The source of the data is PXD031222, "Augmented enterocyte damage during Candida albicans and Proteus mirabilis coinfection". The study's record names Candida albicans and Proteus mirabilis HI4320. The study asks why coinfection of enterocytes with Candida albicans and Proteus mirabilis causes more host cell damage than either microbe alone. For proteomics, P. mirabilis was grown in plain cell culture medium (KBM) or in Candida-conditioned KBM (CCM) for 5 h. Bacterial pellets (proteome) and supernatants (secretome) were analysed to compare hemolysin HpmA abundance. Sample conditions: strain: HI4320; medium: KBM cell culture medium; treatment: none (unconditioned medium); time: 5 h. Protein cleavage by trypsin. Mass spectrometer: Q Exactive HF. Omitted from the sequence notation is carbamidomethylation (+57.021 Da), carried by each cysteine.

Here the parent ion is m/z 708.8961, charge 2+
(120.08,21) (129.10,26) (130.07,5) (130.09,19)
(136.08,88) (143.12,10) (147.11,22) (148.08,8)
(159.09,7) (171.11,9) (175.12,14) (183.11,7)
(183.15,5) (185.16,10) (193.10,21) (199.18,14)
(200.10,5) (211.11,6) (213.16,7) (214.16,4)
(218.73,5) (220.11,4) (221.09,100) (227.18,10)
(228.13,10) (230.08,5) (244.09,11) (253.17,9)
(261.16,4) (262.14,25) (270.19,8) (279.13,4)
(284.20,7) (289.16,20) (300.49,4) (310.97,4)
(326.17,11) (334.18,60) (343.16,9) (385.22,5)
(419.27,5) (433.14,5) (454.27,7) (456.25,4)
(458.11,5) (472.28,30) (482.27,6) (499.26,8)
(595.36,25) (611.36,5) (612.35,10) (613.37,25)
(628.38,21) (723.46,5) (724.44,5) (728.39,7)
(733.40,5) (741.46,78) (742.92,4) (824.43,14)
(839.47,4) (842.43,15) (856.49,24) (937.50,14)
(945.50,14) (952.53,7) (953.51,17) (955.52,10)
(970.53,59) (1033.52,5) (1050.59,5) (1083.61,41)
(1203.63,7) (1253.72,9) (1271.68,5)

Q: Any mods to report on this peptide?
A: None to report.

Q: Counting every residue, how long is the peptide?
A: It contains 12 residues.

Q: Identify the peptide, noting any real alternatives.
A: YGLLNDLRPLDK (0.99)

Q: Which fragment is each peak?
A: y1 147.11, y2 262.14, y4 472.28, y5 628.38, y6 741.46, y7 856.49, y8 970.53, y9 1083.61, y11 1253.72, b2 221.09, b3 334.18, y1-H2O 129.10, y1-NH3 130.09, y4-H2O 454.27, y6-H2O 723.46, y8-NH3 953.51, a2 193.10, int. GL-CO 143.12, int. GL 171.11, int. LL-CO 199.18, int. LL 227.18, int. LN 228.13, int. ND 230.08, int. GLL 284.20, int. PLD 326.17, int. LND 343.16, int. DLR 385.22, int. DLRP 482.27, int. NDLR 499.26, immonium Y 136.08